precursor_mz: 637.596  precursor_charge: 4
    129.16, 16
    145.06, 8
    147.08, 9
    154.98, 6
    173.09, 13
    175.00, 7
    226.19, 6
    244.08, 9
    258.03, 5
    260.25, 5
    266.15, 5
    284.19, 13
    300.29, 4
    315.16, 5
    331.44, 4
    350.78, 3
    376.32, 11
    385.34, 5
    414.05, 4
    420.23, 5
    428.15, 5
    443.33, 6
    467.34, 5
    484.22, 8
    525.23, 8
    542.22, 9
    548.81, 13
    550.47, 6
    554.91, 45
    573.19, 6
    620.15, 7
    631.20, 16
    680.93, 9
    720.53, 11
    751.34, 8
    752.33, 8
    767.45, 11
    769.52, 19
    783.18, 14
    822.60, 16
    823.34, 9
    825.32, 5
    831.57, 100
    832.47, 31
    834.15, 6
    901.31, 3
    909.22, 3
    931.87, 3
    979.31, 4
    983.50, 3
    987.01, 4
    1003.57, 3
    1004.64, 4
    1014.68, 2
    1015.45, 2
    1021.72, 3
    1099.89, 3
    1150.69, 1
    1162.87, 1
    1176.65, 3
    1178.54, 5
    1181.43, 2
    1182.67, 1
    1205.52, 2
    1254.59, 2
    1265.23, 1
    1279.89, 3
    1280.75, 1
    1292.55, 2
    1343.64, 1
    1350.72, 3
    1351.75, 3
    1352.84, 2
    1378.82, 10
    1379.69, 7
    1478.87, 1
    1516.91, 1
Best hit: TAAAQVGTSVPGSNTQNRPIITVHK [high]
Chemical formula: C108H183N35O36
Matched intensity: 50%
Cleavages seen: 10 of 24
Measured neutral mass: 2546.355 Da
Residues whose order the peaks leave open: T1-A2, G7-V10, G12-I21, T22-V23
What each peak is: 129.16 -> y1-H2O+ | 145.06 -> a2+ | 147.08 -> y1+ | 154.98 -> b2-H2O+ | 173.09 -> b2+ | 244.08 -> b3+ | 266.15 -> y2-H2O+ | 284.19 -> y2+ | 315.16 -> b4+ | 443.33 -> b5+ | 484.22 -> y4+ | 525.23 -> b6-NH3+ | 542.22 -> b6+ | 548.81 -> y15-H2O+++ | 554.91 -> y15+++ | 783.18 -> y14++ | 822.60 -> y15-H2O++ | 831.57 -> y15++ | 983.50 -> b11+ | 1003.57 -> y19++

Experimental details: This one is from Xenopus laevis. The sample: material: egg extract; extract: biotinylated H3.3 N-terminal tail peptide pull-down, streptavidin beads. Enzymatic digestion was performed using trypsin. Fragmentation by HCD; spectra measured on Orbitrap Fusion. Fragments were measured at unit resolution, so match them within 0.5 m/z.